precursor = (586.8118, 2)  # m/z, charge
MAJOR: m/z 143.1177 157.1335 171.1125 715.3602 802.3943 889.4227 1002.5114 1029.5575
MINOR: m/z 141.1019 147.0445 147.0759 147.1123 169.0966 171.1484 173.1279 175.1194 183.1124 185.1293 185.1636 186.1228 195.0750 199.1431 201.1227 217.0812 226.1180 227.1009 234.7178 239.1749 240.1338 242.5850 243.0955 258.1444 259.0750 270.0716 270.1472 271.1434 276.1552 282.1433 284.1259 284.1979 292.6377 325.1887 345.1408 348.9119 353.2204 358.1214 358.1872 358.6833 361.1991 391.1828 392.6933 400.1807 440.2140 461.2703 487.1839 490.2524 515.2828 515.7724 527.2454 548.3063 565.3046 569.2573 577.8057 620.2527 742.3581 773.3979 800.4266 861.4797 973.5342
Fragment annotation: 147.1123 [y1 +K] | 276.1552 [y2 +E] | 391.1828 [y3 +D] | 490.2524 [y4 +V] | 715.3602 [y6 +PQ] | 358.1872 [y6 2+] | 802.3943 [y7 +S] | 889.4227 [y8 +S] | 1002.5114 [y9 +L] | 171.1125 [b2 +GI] | 284.1979 [b3 +L] | 258.1444 [y2-H2O] | 392.6933 [y7-H2O 2+] | 353.2204 [b4-H2O] | 143.1177 [a2] | 577.8057 [parent-H2O 2+] | 173.1279 [int LS-CO] | 183.1124 [int LS-H2O] | 201.1227 [int LS] | 226.1180 [int PQ] | 325.1887 [int PQV] | 400.1807 [int SSPQ] | 440.2140 [int PQVD] | 569.2573 [int PQVDE]
Top candidate: GILSSPQVDEK
Certainty: 0.99
Competing matches: none in contention
Modified residues: none
Molecular formula: C50H85N13O19
Monoisotopic mass: 1171.6085 Da
Intensity explained: 67%
Precursor neutral mass: 1171.609 Da

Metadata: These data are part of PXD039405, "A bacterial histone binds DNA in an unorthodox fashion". Recorded for this sample: organism: Bdellovibrio bacteriovorus; material: cells; extract: whole cell extract; method: Q Exactive, HCD, 120 min gradient. Digestion enzyme: trypsin. Fragmentation mode: HCD.